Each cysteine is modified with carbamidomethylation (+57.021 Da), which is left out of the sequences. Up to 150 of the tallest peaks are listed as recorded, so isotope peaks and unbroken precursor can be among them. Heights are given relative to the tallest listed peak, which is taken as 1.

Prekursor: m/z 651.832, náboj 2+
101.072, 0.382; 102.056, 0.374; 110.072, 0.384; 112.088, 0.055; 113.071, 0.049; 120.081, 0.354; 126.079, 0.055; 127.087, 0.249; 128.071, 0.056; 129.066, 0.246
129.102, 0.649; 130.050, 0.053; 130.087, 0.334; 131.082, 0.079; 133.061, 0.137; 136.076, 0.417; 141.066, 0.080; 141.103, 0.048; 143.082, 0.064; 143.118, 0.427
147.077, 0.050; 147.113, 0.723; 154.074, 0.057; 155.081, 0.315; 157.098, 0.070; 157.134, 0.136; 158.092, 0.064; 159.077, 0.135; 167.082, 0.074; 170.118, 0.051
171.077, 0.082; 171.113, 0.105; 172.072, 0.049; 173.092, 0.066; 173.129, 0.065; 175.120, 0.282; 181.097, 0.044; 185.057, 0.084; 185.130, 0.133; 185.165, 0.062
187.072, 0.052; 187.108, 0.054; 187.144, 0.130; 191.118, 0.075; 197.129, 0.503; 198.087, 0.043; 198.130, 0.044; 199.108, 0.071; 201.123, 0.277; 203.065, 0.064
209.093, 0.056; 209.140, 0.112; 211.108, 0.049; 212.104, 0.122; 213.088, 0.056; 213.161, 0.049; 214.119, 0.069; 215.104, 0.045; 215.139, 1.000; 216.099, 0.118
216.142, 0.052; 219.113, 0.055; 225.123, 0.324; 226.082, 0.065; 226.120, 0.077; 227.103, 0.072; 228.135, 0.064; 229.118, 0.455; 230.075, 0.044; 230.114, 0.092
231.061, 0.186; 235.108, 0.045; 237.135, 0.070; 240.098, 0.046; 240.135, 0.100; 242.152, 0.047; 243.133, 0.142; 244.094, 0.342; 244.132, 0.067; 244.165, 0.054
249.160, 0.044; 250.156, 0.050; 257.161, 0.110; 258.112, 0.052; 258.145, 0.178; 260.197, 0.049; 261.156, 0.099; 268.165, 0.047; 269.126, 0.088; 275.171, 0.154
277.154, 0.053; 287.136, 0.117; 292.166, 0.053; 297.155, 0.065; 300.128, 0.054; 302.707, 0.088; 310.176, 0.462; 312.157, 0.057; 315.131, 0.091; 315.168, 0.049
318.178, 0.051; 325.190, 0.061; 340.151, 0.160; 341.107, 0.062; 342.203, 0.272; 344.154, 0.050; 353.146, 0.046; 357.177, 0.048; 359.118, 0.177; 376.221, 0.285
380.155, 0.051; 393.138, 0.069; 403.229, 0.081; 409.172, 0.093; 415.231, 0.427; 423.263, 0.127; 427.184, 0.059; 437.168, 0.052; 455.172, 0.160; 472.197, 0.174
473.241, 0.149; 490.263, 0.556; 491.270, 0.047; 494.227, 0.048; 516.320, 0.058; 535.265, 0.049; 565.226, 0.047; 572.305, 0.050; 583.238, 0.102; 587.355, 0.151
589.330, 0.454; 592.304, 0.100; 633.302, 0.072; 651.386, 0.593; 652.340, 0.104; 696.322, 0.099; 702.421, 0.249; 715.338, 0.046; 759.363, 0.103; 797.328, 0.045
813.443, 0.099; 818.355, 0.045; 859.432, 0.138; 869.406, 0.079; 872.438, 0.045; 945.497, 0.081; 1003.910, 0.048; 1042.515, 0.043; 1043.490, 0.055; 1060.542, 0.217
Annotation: imm(Q) = 101.07, a1 = 102.06, y1-H2O = 129.10, y1-NH3 = 130.09, y1 = 147.11, a2 = 215.14, a2 M+1 = 216.14, b2-H2O = 225.12, b2 = 243.13, y2-H2O = 257.16, y2-NH3 = 258.15, y2 = 275.17, int. VNT-H2O = 297.16, int. VNT = 315.17, b3-H2O = 340.15, int. NTQ = 344.15, int. DQL = 357.18, int. DDQ = 359.12, y3 = 376.22, b4-H2O = 455.17, y4-NH3 = 473.24, y4 = 490.26, y4 M+1 = 491.27, y5-NH3 = 572.31, b5-H2O = 583.24, y5 = 589.33, b6-H2O = 696.32, y6 = 702.42, y7-NH3 = 813.44, y8 = 945.50, y9-H2O = 1042.52, y9-NH3 = 1043.49, y9 = 1060.54
Candidates, best first:
#1 ELDDQLVNTQK | 99%
Theoretical neutral mass: 1301.6463 Da
Backbone bonds with an ion: 8 of 10
Protein match: FERM domain-containing protein (tln-1, G5EGK1)
Protein positions: 1092-1102
Taxon: Caenorhabditis elegans
Neutral mass: 1301.649 Da
Order taken from the database: E1-L2, D4-Q5

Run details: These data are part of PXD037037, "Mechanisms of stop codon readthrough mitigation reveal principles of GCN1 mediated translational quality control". The study's record names Caenorhabditis elegans and Homo sapiens. The digesting enzyme was trypsin. Acquisition: HCD on Q Exactive HF.